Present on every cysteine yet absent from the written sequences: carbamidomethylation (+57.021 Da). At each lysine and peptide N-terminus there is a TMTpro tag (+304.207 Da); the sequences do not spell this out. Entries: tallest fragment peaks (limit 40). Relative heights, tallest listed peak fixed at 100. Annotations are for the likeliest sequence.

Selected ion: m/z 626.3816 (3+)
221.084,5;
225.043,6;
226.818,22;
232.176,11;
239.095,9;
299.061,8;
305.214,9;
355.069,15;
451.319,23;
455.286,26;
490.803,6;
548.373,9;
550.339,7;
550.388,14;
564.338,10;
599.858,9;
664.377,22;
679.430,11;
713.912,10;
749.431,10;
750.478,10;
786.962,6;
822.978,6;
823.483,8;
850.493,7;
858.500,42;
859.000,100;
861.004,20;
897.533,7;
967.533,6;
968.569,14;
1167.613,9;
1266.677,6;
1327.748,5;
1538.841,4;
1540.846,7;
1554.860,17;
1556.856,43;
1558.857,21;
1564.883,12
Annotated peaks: 451.32 (y1 +K), 550.39 (y2 +V), 679.43 (y3 +E), 897.53 (y5 +FA), 968.57 (y6 +A), 455.29 (b3++ +GKD), 490.80 (b4++ +A), 564.34 (b5++ +F), 599.86 (b6++ +A), 1327.75 (b7 +E), 664.38 (b7++), 713.91 (b8++ +V), 305.21 (whole tag)
Top hit: GKDAFAEVK, probability 0.99
Mods: only the fixed ones; Bonds covered: 6 of 8; Precursor neutral mass: 1876.123 Da

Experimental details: Protein cleavage by trypsin. The instrument used was Orbitrap Fusion Lumos.